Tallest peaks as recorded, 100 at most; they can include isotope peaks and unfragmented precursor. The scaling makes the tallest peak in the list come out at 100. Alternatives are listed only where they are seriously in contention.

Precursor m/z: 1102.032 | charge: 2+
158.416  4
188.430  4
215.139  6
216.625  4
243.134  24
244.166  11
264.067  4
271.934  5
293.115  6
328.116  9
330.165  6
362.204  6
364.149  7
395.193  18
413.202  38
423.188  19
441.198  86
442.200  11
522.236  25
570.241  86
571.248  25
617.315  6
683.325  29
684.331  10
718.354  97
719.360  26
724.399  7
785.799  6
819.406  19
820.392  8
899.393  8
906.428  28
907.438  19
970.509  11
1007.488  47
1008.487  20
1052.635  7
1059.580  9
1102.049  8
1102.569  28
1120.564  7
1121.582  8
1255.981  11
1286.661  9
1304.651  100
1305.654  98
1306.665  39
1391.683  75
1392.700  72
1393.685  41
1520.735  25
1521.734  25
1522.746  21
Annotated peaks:
- y(3) +SQK, 362.204
- y(4) +C[Carbamidomethyl], 522.236
- y(6) +PV, 718.354
- y(7) +T, 819.406
- y(8) +S, 906.428
- y(9) +T, 1007.488
- y(10) +L, 1120.564
- y(12) +PS, 1304.651
- y(13) +S, 1391.683
- y(14) +E, 1520.735
- b(3) +[Gln->pyro-Glu]-QDT, 328.116
- b(4) +L, 441.198
- b(5) +E, 570.241
- b(6) +L, 683.325
- b(8) +ES, 899.393
- y(12)-H2O, 1286.661
- b(4)-H2O, 423.188
- a(4), 413.202
- int(TL), 215.139
- int(LE), 243.134
- int(DTL), 330.165
- b(4) M+1, 442.200
- b(5) M+1, 571.248
- b(6) M+1, 684.331
- y(6) M+1, 719.360
- y(8) M+1, 907.438
- y(9) M+1, 1008.487
- y(12) M+1, 1305.654
- y(12) M+2, 1306.665
- y(14) M+1, 1521.734
- y(14) M+2, 1522.746
Putative peptide: [Gln->pyro-Glu]-QDTLELESPSLTSTPVC[Carbamidomethyl]SQK (99%)
Formula: C92H151N23O37S
Monoisotopic mass: 2202.0362 Da
Backbone bonds with an ion: 13 of 19
Source protein: Myb-related protein B (MYBL2, P10244)
Taxon: Homo sapiens

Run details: Biological source: Homo sapiens. Sample conditions: strain: U2OS; treatment: hydroxyurea; time: 24 h; extract: His10-SUMO-2 conjugate purification (denaturing). enzyme=trypsin. Fragmented using HCD.